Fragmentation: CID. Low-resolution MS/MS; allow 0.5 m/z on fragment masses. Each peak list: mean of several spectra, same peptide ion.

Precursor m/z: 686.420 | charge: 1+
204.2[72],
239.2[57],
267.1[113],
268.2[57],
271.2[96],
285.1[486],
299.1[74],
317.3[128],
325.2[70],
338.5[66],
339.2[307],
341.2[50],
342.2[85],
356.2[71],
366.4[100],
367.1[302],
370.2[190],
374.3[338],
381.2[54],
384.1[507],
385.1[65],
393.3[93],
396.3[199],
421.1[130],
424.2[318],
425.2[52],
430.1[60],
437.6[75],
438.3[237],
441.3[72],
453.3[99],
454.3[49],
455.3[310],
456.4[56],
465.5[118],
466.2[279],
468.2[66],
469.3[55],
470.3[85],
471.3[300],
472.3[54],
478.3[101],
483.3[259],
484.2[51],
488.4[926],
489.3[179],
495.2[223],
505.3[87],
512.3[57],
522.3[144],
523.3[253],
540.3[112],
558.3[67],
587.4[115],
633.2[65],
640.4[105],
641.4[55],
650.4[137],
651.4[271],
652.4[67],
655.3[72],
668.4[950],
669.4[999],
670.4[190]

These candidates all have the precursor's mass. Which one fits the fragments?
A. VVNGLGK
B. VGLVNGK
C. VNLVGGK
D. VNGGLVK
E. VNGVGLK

A fits best. Match counts for b and y ions: 8 for A, 4 for B, 4 for C, 4 for D and 5 for E.

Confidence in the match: 99%
Interpreted peaks:
m/z 317.3: y3
m/z 370.2: b4
m/z 374.3: y4
m/z 455.3: a5
m/z 483.3: b5
m/z 484.2: b5 M+1
m/z 488.4: y5
m/z 489.3: y5 M+1
m/z 522.3: b6-H2O
m/z 540.3: b6
m/z 587.4: y6
m/z 668.4: prec-H2O
m/z 669.4: prec-NH3